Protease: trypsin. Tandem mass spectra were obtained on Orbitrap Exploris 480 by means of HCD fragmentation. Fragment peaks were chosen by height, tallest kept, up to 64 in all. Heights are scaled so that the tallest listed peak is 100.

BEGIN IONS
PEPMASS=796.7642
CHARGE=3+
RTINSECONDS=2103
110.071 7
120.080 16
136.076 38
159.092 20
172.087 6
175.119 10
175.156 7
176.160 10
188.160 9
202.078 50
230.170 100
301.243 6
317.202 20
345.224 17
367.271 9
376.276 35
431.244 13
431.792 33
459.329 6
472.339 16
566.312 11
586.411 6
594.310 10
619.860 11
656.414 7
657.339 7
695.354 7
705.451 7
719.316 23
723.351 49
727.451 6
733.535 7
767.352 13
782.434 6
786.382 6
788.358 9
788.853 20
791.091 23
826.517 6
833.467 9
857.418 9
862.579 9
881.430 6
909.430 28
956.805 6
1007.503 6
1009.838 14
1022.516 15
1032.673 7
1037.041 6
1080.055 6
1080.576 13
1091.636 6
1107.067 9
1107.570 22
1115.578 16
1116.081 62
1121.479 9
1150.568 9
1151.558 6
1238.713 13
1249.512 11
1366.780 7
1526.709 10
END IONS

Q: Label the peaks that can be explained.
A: y1 = 376.276, y2 = 733.535, y2++ = 367.271, y3 = 862.579, y3++ = 431.792, y5 = 1091.636, y6 = 1238.713, y6++ = 619.860, y7 = 1366.780, y9++ = 833.467, b1 = 317.202, b2 = 431.244, b3 = 594.310, b4 = 723.351, b5 = 909.430, b6 = 1022.516, b7 = 1150.568, b10 = 1526.709, a3 = 566.312, a4 = 695.354, a5 = 881.430, parent-NH3+++ = 791.091, imm(F) = 120.080, imm(Y) = 136.076, imm(W) = 159.092, intact tag = 230.170

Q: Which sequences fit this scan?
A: [TMT6plex]-SNYEWLQFNDEK[TMT6plex]K[TMT6plex] [99%]